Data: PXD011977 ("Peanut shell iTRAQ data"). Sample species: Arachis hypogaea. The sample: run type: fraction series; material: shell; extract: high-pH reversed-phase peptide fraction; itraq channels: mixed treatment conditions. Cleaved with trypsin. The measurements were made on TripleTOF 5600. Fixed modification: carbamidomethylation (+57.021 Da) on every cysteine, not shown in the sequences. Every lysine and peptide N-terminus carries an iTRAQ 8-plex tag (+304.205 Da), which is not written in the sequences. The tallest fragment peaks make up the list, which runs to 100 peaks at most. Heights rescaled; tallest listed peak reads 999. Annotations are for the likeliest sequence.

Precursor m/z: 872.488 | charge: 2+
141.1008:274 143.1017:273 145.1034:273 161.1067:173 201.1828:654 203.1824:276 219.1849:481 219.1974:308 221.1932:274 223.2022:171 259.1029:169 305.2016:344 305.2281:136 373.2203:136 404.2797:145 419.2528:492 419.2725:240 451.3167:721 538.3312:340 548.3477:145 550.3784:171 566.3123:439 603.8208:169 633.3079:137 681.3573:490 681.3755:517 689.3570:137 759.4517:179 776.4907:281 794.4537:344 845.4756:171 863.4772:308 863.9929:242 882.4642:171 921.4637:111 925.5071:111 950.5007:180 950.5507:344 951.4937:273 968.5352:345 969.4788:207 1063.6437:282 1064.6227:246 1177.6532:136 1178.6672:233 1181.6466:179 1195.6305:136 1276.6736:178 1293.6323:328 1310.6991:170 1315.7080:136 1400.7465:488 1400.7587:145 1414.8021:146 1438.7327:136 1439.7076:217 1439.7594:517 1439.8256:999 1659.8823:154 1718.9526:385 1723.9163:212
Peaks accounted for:
  451.3167 y(1)
  550.3784 y(2)
  776.4907 y(4)
  950.5507 y(6)
  1063.6437 y(7)
  1178.6672 y(8)
  419.2528 b(1)
  681.3573 b(3)
  794.4537 b(4)
  759.4517 y(4)-NH3
  950.5007 b(6)-H2O
  951.4937 b(6)-NH3
  538.3312 a(2)
  863.4772 precursor-H2O^2+
  863.9929 precursor-NH3^2+
Best candidate: NFDISSPEVK - secure, 99%
Formula: C64[13C]14H126N18[15N]2O24; Backbone bonds with an ion: 7 of 9; Protein match: Protein TIC 40, chloroplastic (Ahy_B01g051547, A0A445AM53)